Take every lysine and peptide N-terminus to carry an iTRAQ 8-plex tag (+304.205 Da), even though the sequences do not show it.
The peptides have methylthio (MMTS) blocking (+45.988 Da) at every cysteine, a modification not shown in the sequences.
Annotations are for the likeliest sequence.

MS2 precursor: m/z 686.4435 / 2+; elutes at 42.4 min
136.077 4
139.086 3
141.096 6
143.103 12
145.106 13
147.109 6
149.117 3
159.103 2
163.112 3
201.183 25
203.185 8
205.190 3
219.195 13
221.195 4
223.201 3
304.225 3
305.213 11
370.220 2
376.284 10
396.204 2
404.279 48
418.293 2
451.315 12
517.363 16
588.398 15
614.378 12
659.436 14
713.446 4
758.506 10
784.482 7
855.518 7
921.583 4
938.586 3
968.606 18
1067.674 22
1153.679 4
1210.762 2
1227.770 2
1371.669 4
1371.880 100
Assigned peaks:
prec+ 1371.880
b1+ 404.279
y6+ 968.606
b2+ 517.363
b3+ 588.398
b4+ 659.436
y2+ 614.378
y1+ 451.315
tag ion 305.213
a1+ 376.284
b5+ 758.506
y4+ 784.482
y5+ 855.518
y3+ 713.446
imm. Y 136.077
Interpretation: VLAAVYK
Match confidence: high, 99%
Chemical formula: C51[13C]14H110N14[15N]2O15
Mass error: -1.6 ppm
Share of listed intensity explained: 65%
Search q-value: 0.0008
Measured neutral mass: 1370.872 Da

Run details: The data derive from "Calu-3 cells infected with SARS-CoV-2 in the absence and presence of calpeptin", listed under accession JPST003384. Sample origin: Homo sapiens. The sample: strain: Calu-3; material: cells. Peptides were produced with trypsin as the protease. Spectrometer: TripleTOF 5600.